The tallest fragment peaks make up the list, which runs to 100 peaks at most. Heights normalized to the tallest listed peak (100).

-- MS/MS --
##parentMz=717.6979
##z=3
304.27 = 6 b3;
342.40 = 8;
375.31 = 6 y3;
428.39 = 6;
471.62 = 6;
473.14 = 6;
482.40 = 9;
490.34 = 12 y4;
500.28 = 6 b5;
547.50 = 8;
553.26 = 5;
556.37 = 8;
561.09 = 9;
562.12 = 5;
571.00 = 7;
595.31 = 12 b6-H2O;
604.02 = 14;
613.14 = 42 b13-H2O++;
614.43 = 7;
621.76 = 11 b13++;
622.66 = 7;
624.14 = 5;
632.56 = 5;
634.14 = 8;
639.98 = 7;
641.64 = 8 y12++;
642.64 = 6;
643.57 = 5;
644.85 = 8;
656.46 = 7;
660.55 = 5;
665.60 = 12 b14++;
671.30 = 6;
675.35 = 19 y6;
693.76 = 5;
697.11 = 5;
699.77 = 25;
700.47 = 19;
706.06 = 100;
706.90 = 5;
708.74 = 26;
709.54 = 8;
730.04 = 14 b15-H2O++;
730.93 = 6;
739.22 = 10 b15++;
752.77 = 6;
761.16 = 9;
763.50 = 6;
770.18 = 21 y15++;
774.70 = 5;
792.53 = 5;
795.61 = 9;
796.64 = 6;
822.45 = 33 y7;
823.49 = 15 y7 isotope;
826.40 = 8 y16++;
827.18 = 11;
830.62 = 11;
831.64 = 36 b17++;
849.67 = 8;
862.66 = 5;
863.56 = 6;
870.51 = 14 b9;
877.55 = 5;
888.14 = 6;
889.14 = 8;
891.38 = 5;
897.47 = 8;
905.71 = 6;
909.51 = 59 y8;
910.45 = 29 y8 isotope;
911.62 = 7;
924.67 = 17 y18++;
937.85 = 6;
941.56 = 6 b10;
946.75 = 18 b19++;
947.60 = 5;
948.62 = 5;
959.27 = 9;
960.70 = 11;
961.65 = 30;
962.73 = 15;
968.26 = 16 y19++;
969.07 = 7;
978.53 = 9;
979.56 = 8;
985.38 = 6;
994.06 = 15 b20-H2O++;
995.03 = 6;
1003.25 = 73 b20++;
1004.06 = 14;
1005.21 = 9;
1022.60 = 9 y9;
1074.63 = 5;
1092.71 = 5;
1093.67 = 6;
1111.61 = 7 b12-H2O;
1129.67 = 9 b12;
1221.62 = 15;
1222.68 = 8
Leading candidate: TDSPVIGSIASTLSFNADDIK (confidence 99%)
Elemental formula: C93H151N23O35
Calculated monoisotopic mass: 2150.0743 Da
Share of listed intensity explained: 45%
Cleavages seen: 14 of 20
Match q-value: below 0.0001
Precursor neutral mass: 2150.072 Da
Residues whose order the peaks leave open: T1-D2, P4-V5, G7-I9, S11-T12, N16-A17

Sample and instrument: The study's record names Bathymodiolus thermophilus and Bathymodiolus azoricus. Recorded for this sample: material: gill tissue. Proteolytic enzyme: trypsin. Expect fragment mass errors of up to 0.5 m/z.